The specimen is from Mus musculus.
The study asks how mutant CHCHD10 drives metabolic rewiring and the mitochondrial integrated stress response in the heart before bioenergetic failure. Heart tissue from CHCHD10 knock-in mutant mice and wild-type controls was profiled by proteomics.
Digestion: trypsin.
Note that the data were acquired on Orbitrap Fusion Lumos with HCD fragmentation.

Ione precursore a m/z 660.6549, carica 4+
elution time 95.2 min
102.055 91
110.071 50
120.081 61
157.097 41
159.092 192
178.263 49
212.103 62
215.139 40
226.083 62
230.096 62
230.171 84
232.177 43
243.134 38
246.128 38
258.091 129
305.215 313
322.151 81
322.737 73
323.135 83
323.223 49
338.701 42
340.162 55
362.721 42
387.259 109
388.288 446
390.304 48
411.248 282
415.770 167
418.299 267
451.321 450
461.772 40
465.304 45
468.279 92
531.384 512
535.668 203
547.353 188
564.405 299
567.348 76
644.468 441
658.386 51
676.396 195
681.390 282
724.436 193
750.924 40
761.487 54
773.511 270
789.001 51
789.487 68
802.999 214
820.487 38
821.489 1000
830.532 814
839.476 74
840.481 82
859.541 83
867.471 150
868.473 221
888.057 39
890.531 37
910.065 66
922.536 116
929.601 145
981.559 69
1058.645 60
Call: [TMTpro]-LLLEGVENK[TMTpro]LTPC[Carbamidomethyl]LK[TMTpro], 0.99
PTMs: a TMTpro tag on the N-terminus, a TMTpro tag on K9, carbamidomethylation on C13 and a TMTpro tag on K15
Chemical formula: C101[13C]21H210N22[15N]6O32S
Precursor mass error: -0.3 ppm
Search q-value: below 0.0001
From protein: Long-chain-fatty-acid--CoA ligase 1 (Acsl1, P41216)
Neutral mass: 2638.590 Da
Assignments:
451.321  y(1) +K[TMTpro]
564.405  y(2) +L
724.436  y(3) +C[Carbamidomethyl]
362.721  y(3)^2+
821.489  y(4) +P
411.248  y(4)^2+
922.536  y(5) +T
461.772  y(5)^2+
418.299  b(1) +[TMTpro]-L
531.384  b(2) +L
644.468  b(3) +L
773.511  b(4) +E
830.532  b(5) +G
929.601  b(6) +V
1058.645  b(7) +E
802.999  b(9)^2+ +NK[TMTpro]
859.541  b(10)^2+ +L
910.065  b(11)^2+ +T
390.304  a(1)
157.097  int. GV
215.139  int. LT
230.096  int. PC[Carbamidomethyl]-28
243.134  int. LE
258.091  int. PC[Carbamidomethyl]
547.353  int. NK[TMTpro]
658.386  int. ENK[TMTpro]-18
676.396  int. ENK[TMTpro]
761.487  int. NK[TMTpro]LT
102.055  Imm-E
305.215  intact tag